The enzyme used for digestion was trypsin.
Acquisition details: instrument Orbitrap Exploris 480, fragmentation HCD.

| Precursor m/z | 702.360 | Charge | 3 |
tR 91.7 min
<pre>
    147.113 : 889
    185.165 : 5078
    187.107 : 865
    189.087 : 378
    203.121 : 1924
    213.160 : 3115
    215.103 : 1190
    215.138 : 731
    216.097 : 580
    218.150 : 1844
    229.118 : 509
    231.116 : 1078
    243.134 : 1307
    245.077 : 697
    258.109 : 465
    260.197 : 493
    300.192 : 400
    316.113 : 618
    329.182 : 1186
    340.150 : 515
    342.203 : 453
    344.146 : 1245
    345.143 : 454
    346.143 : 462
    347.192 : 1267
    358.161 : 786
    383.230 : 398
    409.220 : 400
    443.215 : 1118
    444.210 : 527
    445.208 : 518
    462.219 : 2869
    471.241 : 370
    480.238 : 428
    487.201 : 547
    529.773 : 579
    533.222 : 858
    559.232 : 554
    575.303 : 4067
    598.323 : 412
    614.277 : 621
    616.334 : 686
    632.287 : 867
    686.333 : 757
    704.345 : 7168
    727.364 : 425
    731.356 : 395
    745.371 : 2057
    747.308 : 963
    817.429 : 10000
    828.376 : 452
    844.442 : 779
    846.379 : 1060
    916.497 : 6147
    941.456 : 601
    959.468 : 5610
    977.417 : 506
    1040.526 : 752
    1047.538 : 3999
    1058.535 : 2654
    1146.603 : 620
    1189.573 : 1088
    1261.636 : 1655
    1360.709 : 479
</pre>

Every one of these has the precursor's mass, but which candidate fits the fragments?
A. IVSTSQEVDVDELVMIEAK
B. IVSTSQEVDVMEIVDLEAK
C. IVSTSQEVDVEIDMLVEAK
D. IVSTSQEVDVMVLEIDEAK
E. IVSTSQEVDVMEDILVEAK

D fits best. The b and y ions that match come to 14 for A, 17 for B, 14 for C, 21 for D and 16 for E.

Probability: 99%
Ions assigned:
147.113  y1+ +K
218.150  y2+ +A
347.192  y3+ +E
462.219  y4+ +D
575.303  y5+ +I
704.345  y6+ +E
817.429  y7+ +L
409.220  y7++
916.497  y8+ +V
1047.538  y9+ +M
1146.603  y10+ +V
1261.636  y11+ +D
1360.709  y12+ +V
213.160  b2+ +IV
300.192  b3+ +S
616.334  b6+ +TSQ
745.371  b7+ +E
844.442  b8+ +V
959.468  b9+ +D
1058.535  b10+ +V
1189.573  b11+ +M
329.182  y3-H2O+
444.210  y4-H2O+
686.333  y6-H2O+
383.230  b4-H2O+
598.323  b6-H2O+
727.364  b7-H2O+
941.456  b9-H2O+
1040.526  b10-H2O+
185.165  a2+
187.107  int. VS
189.087  int. ST
203.121  int. VM-CO
215.103  int. VD
215.138  int. LE-CO
216.097  int. SQ
229.118  int. EV
231.116  int. VM
243.134  int. LE
245.077  int. DE
258.109  int. QE
316.113  int. DEA
340.150  int. EID-H2O
342.203  int. VLE
344.146  int. EVD
345.143  int. SQE
346.143  int. DVM
358.161  int. EID
443.215  int. EVDV
471.241  int. LEID
487.201  int. EIDE